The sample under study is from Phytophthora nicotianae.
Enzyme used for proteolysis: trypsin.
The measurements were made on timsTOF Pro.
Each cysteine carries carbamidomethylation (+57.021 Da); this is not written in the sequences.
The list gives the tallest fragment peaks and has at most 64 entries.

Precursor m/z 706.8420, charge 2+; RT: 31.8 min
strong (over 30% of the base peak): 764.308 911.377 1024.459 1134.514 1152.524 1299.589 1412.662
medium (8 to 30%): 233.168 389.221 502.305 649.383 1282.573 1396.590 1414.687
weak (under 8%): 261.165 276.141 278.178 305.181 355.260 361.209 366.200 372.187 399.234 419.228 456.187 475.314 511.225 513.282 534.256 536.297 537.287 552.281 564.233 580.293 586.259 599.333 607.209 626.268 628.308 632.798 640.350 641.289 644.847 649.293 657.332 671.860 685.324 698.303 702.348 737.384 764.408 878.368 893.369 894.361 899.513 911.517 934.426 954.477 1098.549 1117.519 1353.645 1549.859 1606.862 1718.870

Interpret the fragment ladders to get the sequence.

Charge 2+ and m/z 706.8420 put the neutral mass of the precursor at 1411.669 Da.

y ions in order from the C-terminus, measured from water plus a proton (19.018):
y? 305.181: +286.163 = a gap (residues unknown)
y? 419.228: +114.047 = N
y? 534.256: +115.028 = D
y? 764.308: +230.052 = perhaps D + D
y? 911.377: +147.069 = F
y? 1024.459: +113.082 = L/I
y? 1152.524: +128.065 = Q
y? 1299.589: +147.065 = F
Subtracting the last y ion from MH+: 113.09 = L/I

In the b series, reading runs from the N-terminus and begins at a proton (1.007):
b2 261.165: +260.158 = possibly F + L/I (order not shown)
b3 389.221: +128.056 = Q
b4 502.305: +113.084 = L/I
b5 649.383: +147.078 = F
b6 764.408: +115.025 = D

Given the precursor mass, the b ion at 764.408 and the y ion at 534.256 break bonds that are 115.02 apart: D

Together the steps give LFQLFDDDN<286.163>, with each open stretch written as its mass. I and L are not distinguished.

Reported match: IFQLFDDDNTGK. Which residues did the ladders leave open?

The gap of 286.163 is TGK, calculated 286.164.
Whole peptide: calculated 1411.662 Da, measured 1411.669.

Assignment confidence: very strong, 99%
Assigned peaks:
- a2, 233.168
- b2, 261.165
- y3, 305.181
- b3, 389.221
- y4, 419.228
- y8²⁺, 456.187
- b4, 502.305
- y5, 534.256
- y11-H2O²⁺, 641.289
- b5, 649.383
- y7, 764.308
- b6, 764.408
- y8-H2O, 893.369
- y8-NH3, 894.361
- y8, 911.377
- y9, 1024.459
- y10-H2O, 1134.514
- y10, 1152.524
- y11-NH3, 1282.573
- y11, 1299.589